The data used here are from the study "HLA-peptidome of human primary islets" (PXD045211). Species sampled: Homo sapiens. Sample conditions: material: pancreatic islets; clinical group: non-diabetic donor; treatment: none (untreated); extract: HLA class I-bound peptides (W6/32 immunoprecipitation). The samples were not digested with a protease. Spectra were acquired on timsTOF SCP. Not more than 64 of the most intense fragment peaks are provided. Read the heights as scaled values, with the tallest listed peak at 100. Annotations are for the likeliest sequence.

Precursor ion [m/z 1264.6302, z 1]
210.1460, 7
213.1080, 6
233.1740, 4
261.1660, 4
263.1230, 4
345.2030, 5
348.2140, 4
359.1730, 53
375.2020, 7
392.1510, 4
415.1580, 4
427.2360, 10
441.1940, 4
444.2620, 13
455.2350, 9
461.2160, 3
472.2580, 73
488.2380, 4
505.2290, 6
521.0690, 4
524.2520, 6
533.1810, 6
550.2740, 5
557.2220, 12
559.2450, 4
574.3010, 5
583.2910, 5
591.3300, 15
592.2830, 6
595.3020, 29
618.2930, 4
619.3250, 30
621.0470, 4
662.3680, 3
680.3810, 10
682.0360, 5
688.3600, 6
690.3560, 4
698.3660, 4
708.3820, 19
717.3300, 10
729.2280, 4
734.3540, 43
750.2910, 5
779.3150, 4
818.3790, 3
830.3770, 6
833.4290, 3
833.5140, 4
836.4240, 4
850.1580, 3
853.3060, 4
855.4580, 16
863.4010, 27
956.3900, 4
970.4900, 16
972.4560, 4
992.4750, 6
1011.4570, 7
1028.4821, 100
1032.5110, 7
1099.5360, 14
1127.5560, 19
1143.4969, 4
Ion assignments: 557.2220 = y4, 1028.4821 = y8, 1127.5560 = y9 +V, 595.3020 = b5, 708.3820 = b6 +I, 855.4580 = b7 +F, 970.4900 = b8 +D, 1099.5360 = b9 +E, 392.1510 = y3-H2O, 1011.4570 = y8-NH3, 359.1730 = int(PNF), 375.2020 = int(NFI), 472.2580 = int(PNFI), 505.2290 = int(IFDE), 619.3250 = int(PNFIF), 734.3540 = int(PNFIFD)
Top hit: HVPNFIFDEF
Reliability: 0.90
Mods: none
Precursor mass error: +24.1 ppm
Intensity explained: 62%
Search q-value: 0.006
Protein: WASH complex subunit 5 (WASHC5, Q12768)
Location: 1146-1155
Observed mass: 1263.623 Da
Order not fixed by the main ion series: P3-F5